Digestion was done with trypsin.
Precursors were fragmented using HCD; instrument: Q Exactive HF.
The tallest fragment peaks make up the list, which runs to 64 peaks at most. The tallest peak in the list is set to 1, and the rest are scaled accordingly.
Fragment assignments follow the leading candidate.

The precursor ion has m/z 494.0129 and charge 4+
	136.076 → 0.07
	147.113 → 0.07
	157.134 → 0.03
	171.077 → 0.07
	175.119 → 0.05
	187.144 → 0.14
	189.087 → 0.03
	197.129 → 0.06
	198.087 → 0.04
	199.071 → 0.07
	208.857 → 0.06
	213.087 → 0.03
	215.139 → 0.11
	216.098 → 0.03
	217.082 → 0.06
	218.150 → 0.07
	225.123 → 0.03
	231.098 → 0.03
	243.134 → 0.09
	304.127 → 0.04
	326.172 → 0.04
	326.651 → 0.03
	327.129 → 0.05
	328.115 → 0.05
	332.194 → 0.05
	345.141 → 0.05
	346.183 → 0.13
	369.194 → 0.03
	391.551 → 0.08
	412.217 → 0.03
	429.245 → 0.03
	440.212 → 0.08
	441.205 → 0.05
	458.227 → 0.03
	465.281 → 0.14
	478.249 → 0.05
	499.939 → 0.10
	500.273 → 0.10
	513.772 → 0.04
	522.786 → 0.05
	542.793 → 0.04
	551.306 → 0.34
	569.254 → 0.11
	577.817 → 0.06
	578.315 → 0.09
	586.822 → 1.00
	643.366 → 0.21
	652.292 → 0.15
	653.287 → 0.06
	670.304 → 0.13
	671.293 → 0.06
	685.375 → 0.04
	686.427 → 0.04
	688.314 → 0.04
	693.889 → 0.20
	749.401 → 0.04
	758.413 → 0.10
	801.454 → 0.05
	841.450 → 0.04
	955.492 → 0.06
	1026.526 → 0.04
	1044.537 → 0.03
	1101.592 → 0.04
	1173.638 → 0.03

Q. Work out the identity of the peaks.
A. 147.113 -> y1, 187.144 -> internal TI-28, 189.087 -> internal SE-28, 197.129 -> internal TI-18, 198.087 -> b2-18, 199.071 -> b2-17, 213.087 -> internal ET-18, 215.139 -> internal TI, 216.098 -> b2, 217.082 -> internal SE, 218.150 -> y2, 225.123 -> internal EL-18, 231.098 -> internal ET, 243.134 -> internal EL, 327.129 -> b3-18, 328.115 -> b3-17, 332.194 -> y3, 345.141 -> b3, 391.551 -> y11^3, 429.245 -> y12^3, 440.212 -> b4-18, 458.227 -> b4, 465.281 -> y8^2, 522.786 -> y9^2, 542.793 -> y10-17^2, 551.306 -> y10^2, 569.254 -> b5-18, 577.817 -> y11-18^2, 578.315 -> y11-17^2, 586.822 -> y11^2, 643.366 -> y12^2, 670.304 -> b6-18, 671.293 -> b6-17, 685.375 -> y13-17^2, 686.427 -> y6, 688.314 -> b6, 693.889 -> y13^2, 749.401 -> y14-18^2, 758.413 -> y14^2, 801.454 -> y7, 1101.592 -> y10

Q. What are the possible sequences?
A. QSELETIAGDKDRVVNAK (0.99)

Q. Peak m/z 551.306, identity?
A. The ion observed at m/z 551.306 is y10^2. It represents the last 10 residues (GDKDRVVNAK), charge 2+.

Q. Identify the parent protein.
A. VWFA domain-containing protein (PMEA_00009234, A0AAU9WQ06, Pocillopora meandrina), residues 172 to 189.

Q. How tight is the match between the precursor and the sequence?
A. The deviation from the calculated m/z of 494.0129 is 0.0 ppm.

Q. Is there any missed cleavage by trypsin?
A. 2 (after K11 and R13).